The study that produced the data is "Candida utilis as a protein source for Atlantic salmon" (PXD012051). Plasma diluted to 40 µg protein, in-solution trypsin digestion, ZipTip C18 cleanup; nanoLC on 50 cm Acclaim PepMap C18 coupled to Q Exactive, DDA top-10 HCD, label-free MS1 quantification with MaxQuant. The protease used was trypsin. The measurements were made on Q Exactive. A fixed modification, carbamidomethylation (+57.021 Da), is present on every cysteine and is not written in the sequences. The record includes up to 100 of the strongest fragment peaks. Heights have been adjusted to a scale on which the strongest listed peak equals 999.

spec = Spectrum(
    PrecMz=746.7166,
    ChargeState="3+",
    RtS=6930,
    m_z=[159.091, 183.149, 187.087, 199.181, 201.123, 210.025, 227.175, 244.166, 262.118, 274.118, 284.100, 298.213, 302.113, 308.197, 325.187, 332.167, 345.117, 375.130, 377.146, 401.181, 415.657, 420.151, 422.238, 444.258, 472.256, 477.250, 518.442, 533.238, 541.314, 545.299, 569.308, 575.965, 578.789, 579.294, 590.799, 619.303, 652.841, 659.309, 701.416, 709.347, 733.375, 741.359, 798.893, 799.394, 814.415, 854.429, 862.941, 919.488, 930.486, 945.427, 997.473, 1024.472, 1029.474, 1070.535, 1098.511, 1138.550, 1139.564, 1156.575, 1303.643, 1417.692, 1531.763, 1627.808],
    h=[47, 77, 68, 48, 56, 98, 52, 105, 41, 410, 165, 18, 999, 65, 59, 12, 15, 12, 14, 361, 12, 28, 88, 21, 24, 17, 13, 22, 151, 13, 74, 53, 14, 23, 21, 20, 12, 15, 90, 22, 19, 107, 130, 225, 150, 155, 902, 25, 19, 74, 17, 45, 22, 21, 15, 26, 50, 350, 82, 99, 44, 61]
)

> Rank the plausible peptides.
* DWVIPPINFPENDRGPFPK: 99%

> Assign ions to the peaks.
y2 +PK 244.166
y5 +GPF 545.299
y6 +R 701.416
y8 +ND 930.486
y10 +PE 1156.575
y10(2+) 578.789
y11 +F 1303.643
y12 +N 1417.692
y12(2+) 709.347
y14 +PI 1627.808
y14(2+) 814.415
y15(2+) +P 862.941
y16(2+) +I 919.488
b2 +DW 302.113
b3 +V 401.181
y10-H2O 1138.550
y10-NH3 1139.564
y15-NH3(2+) 854.429
b2-H2O 284.100
a2 274.118
internal NF 262.118
internal IPP 308.197
internal PIN 325.187
internal PPIN 422.238
internal PINF 472.256
internal PPINF 569.308
imm W 159.091

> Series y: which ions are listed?
y2, y5, y6, y8, y10, y11, y12, y14, y15 and y16.

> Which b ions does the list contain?
b2 and b3.

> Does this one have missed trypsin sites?
1 missed: after R14.